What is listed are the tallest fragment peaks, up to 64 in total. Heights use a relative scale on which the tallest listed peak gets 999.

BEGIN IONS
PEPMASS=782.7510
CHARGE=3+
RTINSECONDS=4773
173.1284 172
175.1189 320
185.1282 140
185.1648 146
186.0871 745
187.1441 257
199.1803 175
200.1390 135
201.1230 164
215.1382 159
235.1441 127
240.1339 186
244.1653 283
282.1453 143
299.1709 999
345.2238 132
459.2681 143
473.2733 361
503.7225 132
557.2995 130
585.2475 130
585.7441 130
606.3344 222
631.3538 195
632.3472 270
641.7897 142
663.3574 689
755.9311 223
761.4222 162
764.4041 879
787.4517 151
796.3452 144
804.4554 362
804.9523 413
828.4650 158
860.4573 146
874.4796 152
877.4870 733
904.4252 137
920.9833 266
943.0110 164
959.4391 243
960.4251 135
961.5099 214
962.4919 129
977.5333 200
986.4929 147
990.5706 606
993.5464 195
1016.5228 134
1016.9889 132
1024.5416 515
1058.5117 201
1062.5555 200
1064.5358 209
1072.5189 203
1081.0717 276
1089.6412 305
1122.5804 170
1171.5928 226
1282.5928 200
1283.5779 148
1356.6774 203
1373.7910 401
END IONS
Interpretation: NAIYYNPHGNIVILTGFGNLR
Estimated confidence: 0.99
Modifications: none
Monoisotopic mass: 2345.2280 Da
Error: +1.3 ppm
From protein: Eukaryotic translation initiation factor 2A (A0A7M6UUZ8)
Residues: 317-337
Precursor neutral mass: 2345.231 Da
Stretches of unproven order: N1-A2, Y5-N6, G9-I11, G18-L20
Fragment annotation: y_1 = 175.1189, y_4 = 459.2681, y_5 = 606.3344, y_6 = 663.3574, y_7 = 764.4041, y_8 = 877.4870, y_9 = 990.5706, y_10 = 1089.6412, y_13 = 1373.7910, y_14²⁺ = 755.9311, y_15²⁺ = 804.4554, y_17²⁺ = 943.0110, y_18²⁺ = 1024.5416, y_19²⁺ = 1081.0717, b_2 = 186.0871, b_3 = 299.1709, b_12 = 1356.6774, y_8-NH3 = 860.4573, b_3-NH3 = 282.1453, int(AI) = 185.1282, int(LT-CO) = 187.1441, int(LT) = 215.1382, y_15²⁺ 13C = 804.9523

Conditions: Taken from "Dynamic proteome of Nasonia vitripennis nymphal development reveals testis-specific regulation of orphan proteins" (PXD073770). The sample originates from Nasonia vitripennis. Protease for the digest: trypsin. The instrument in this experiment was Q Exactive HF.